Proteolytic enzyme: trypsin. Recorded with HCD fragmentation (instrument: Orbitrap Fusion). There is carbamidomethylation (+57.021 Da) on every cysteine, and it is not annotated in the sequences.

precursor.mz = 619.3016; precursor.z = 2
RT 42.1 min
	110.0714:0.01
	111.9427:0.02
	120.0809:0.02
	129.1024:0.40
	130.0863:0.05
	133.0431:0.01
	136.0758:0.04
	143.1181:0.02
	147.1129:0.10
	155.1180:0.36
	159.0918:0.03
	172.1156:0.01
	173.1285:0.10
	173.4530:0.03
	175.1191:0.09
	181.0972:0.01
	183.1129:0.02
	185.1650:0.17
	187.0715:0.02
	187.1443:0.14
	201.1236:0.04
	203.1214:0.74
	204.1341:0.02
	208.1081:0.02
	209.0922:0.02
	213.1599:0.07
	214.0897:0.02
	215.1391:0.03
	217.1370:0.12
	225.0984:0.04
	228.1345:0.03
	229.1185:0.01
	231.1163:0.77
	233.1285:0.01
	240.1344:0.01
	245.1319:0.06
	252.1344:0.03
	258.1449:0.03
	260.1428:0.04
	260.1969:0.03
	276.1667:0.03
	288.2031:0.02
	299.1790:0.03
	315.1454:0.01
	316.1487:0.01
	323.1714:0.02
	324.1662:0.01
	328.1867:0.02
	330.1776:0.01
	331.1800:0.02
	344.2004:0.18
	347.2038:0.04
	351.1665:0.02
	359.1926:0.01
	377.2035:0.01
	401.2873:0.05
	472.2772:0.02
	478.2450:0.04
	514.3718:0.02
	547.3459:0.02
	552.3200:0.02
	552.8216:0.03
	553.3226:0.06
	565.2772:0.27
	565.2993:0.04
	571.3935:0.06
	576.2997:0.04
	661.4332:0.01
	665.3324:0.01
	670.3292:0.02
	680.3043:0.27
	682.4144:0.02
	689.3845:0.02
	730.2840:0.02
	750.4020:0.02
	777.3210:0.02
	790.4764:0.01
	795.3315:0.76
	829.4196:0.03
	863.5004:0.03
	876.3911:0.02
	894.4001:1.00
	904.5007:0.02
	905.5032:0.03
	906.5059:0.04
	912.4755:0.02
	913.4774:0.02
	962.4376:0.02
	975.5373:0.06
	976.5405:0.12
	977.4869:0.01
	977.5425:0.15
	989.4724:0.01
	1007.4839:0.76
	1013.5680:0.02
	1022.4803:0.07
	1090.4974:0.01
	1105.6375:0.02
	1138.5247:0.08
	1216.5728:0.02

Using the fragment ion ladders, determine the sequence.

The uncharged mass of the precursor at m/z 619.3016 (2+) is 1236.589 Da.

y ions in order from the C-terminus, measured from water plus a proton (19.018):
y1 175.1191: +156.1013 = R
y2 276.1667: +101.0476 = T
y3 347.2038: +71.0371 = A
y4 478.2450: +131.0412 = M
y5 565.2772: +87.0322 = S
y6 680.3043: +115.0271 = D
y7 795.3315: +115.0272 = D
y8 894.4001: +99.0686 = V
y9 1007.4839: +113.0838 = L/I
y10 1138.5247: +131.0408 = M
Spacing between the final y ion and MH+: 99.07 = V

From the N-terminus, the b series, with one proton (1.007) as its origin:
b2 231.1163: +230.1090 = a gap, perhaps E + T, or M + V
b3 344.2004: +113.0841 = L/I
b? 962.4376: +618.2372 = a gap, not read here
The last b ion falls 257.15 short of MH+ minus water, which corresponds to a gap, perhaps E + K, or R + T

The peptide that matches is VMIVDDSMATR, with a calculated mass of 1236.584 Da. The masses do not tell L from I, so that choice is not read from the ladders.

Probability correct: 99%
Ion assignments: y_8+ at 894.4001 | b_2+ at 231.1163 | y_9+ at 1007.4839 | y_7+ at 795.3315 | a_2+ at 203.1214 | y_5+ at 565.2772 | y_6+ at 680.3043 | b_3+ at 344.2004 | int IV-CO at 185.1650 | int MI-CO at 217.1370 | y_1+ at 175.1191 | y_10+ at 1138.5247 | int IV at 213.1599 | int MI at 245.1319 | y_4+ at 478.2450 | y_3+ at 347.2038 | y_2+ at 276.1667 | int IVD at 328.1867 | y_8-H2O+ at 876.3911 | y_7-H2O+ at 777.3210 | b_9+ at 962.4376 | y_3-NH3+ at 330.1776 | y_9-H2O+ at 989.4724
Probable second peptide in the scan: MKADEISSIIK, charge 2, m/z 617.84; its peaks: y_1+ at 147.1129 | b_2+ at 260.1428 | y_2+ at 260.1969 | b_3+ at 331.1800 | y_5+ at 547.3459 | y_8+ at 904.5007 | y_9+ at 975.5373